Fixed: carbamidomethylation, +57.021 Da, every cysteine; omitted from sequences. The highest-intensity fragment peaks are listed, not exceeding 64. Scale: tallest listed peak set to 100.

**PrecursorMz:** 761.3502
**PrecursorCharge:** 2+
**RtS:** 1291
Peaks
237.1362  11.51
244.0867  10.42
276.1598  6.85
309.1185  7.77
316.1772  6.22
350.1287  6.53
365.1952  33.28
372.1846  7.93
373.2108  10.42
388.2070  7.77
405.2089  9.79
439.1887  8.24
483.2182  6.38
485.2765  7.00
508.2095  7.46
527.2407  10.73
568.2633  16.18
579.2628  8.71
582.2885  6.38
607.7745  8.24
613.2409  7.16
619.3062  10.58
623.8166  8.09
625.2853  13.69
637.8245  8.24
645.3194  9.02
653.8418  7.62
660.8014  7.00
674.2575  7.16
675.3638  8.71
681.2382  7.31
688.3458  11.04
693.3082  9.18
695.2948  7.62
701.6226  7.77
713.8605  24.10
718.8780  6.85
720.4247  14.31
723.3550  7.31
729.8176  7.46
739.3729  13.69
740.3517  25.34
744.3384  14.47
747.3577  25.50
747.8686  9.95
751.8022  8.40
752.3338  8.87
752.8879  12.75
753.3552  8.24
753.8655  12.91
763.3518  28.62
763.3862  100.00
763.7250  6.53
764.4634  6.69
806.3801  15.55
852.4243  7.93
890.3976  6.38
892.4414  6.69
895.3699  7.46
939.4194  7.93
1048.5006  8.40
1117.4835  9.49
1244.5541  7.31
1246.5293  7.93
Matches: {"FKEMYSEYAPEK": "90%"}
Mods: none | Theoretical neutral mass: 1520.6857 Da | Intensity explained: 7% | Bonds covered: 3 of 11 | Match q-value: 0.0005 | Neutral mass: 1520.686 Da | Order not fixed by the main ion series: F1-E3, M4-A9, E11-K12
Matched peaks:
y2: 276.1598
y3: 373.2108
y9: 1117.4835
b3: 405.2089
b10: 1246.5293
prec-H2O^2: 752.3338

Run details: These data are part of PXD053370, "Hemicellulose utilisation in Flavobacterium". The sample derives from Flavobacterium sp. F52. The sample: strain: DSM2064 (UW101); material: whole cells; medium: minimal A medium with xyloglucan. The sample was digested using trypsin. The mass spectrometer was Orbitrap Fusion.